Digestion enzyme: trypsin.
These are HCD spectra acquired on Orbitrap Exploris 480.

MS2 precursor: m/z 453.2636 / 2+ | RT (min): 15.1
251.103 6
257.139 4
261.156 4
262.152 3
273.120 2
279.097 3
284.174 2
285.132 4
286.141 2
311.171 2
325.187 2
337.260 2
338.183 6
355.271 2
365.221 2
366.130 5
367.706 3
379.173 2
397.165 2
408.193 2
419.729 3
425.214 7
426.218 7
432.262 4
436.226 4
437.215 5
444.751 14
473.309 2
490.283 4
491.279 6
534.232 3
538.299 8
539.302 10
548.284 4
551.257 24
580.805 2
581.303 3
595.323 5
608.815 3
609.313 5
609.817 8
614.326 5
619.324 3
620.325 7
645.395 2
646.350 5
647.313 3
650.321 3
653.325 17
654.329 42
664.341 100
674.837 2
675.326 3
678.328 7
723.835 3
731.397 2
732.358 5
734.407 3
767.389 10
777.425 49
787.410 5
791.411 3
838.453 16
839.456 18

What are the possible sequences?
KIINFDR (secure, 99%)

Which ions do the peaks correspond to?
664.34: y5, 777.43: y6, 551.26: y4, 444.75: prec-NH3^2, 437.22: y3, 647.31: y5-NH3, 534.23: y4-NH3, 337.26: b3-H2O, 355.27: b3, 273.12: y2-NH3
Further peaks fit a co-eluting peptide: SYDIYSR, charge 2, m/z 452.21; its peaks: 251.10: b2, 262.15: y2, 366.13: b3, 425.21: y3, 538.30: y4, 653.33: y5